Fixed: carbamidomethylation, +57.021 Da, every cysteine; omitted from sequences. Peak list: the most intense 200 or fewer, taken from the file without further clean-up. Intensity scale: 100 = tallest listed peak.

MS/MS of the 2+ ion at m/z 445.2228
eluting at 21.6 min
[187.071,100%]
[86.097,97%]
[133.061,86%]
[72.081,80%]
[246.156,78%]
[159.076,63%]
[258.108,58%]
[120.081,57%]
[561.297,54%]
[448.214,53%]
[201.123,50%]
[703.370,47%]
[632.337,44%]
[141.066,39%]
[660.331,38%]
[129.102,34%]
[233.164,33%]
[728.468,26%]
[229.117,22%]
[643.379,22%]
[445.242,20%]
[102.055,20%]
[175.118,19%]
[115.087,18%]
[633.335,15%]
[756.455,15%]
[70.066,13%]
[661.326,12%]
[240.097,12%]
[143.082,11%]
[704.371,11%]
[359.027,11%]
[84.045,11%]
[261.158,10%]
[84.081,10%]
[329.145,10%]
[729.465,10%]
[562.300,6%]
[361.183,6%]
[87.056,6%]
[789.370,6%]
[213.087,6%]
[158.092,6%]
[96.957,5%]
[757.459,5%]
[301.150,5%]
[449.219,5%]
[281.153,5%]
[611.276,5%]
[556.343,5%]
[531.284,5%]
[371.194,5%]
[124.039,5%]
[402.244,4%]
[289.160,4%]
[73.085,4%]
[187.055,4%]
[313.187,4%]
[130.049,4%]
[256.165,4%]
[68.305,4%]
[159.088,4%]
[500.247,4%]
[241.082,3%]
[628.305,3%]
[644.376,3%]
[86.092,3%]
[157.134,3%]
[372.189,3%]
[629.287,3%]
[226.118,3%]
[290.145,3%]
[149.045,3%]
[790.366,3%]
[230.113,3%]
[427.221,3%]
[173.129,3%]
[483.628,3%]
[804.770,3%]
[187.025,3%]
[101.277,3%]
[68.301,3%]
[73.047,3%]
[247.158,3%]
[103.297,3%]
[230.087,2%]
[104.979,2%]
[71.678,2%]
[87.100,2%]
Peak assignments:
imm(E-18) 84.045
imm(L/I) 86.097
imm(L/I) 13C 87.100
imm(E) 102.055
internal AA-28 115.087
internal AA 143.082
y1-17 158.092
a2 159.076
internal LS-28 173.129
y1 175.118
b2 187.071
internal LS 201.123
a3 230.113
b3-18 240.097
y2 246.156
y2 13C 247.158
internal AAL 256.165
b3 258.108
y5^2 281.153
a4 301.150
b4 329.145
y3 361.183
y4 448.214
y4 13C 449.219
y5 561.297
y5 13C 562.300
y6 632.337
y6 13C 633.335
y7 703.370
y7 13C 704.371
Match: GEAALSDAR (0.99)
Mass error: +1.1 ppm
Explained intensity: 54%
Bond coverage: 7 of 8
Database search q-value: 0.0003
Observed mass: 888.431 Da
Cleavage: one end was not made by the enzyme
Order taken from the database: G1-E2

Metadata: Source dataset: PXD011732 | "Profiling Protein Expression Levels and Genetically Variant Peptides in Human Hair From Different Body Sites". Source organism: Homo sapiens. Digested with trypsin. How were the spectra acquired? On Q Exactive, using HCD.